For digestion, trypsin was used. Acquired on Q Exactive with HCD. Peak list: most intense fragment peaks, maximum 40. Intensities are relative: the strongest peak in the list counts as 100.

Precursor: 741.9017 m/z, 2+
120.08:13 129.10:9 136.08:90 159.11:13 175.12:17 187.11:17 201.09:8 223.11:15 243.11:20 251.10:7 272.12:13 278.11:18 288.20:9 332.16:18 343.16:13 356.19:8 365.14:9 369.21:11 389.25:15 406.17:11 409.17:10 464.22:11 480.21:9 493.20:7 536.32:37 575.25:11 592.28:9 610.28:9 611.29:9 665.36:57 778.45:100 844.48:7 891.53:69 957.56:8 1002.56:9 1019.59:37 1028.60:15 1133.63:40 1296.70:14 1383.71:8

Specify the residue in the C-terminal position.
Arginine, symbol R.

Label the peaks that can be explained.
y1 +R: 175.12
y2 +L: 288.20
y3 +T: 389.25
y4 +F: 536.32
y5 +E: 665.36
y6 +L: 778.45
y7 +L: 891.53
y8 +Q: 1019.59
y9 +N: 1133.63
y10 +Y: 1296.70
b2 +VS: 187.11
b4 +YN: 464.22
b5 +Q: 592.28
y8-NH3: 1002.56
b3-H2O: 332.16
b5-NH3: 575.25
a2: 159.11
internal SY-CO: 223.11
internal NQ: 243.11
internal SY: 251.10
internal YN: 278.11
internal SYN: 365.14
internal YNQ: 406.17
imm(F): 120.08
imm(Y): 136.08

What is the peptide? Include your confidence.
VSYNQLLEFTLR
Est. probability: 0.99
Likely also present: AEAAIAIEVGEALVK (2+, m/z 742.42): b2 201.09, b3 272.12, b4 343.16, y8 844.48, y9 957.56, y10 1028.60